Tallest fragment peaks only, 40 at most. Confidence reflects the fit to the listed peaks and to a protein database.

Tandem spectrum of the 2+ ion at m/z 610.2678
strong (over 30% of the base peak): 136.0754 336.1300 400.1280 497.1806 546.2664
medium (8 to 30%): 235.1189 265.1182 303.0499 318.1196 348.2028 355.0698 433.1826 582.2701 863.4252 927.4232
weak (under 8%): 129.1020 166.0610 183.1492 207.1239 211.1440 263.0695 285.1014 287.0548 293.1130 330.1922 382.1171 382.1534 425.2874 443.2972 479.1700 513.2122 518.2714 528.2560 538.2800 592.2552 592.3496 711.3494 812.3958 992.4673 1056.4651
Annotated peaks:
711.35 → y5
812.40 → y6
927.42 → y7
1056.47 → y8
293.11 → b2
863.43 → y7-CH4SO
992.47 → y8-CH4SO
265.12 → a2
136.08 → Imm-Y
Best match: YEDTLREM(+15.99)F
Est. probability: 99%
Alternative assignments: n/a
Formula: C53H78N12O19S | Calculated monoisotopic mass: 1218.5227 Da | Matched intensity: 19% | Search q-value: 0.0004 | From protein: Paired amphipathic helix protein Sin3b (SIN3B, O75182) | Protein positions: 868-876 | Measured neutral mass: 1218.521 Da

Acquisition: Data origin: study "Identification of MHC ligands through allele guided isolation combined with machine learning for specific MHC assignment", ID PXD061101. organism=Homo sapiens. W6/32 immunoprecipitation of MHC class I from CHAPS lysates, TFA elution, split onto C18 Sep-Pak with 5/20/35/50% ACN or sequential elution, C18 desalting; nanoLC (EASY-nLC 1200, C18-AQ, 44 min) on Orbitrap Exploris 480 / Q Exactive, DDA. Sample conditions: strain: LP-1; material: cell line MHC class I immunopeptides; extract: sequential acetonitrile elution (mix). Digestion: none; peptides measured without protease treatment. Fragmentation mode: HCD.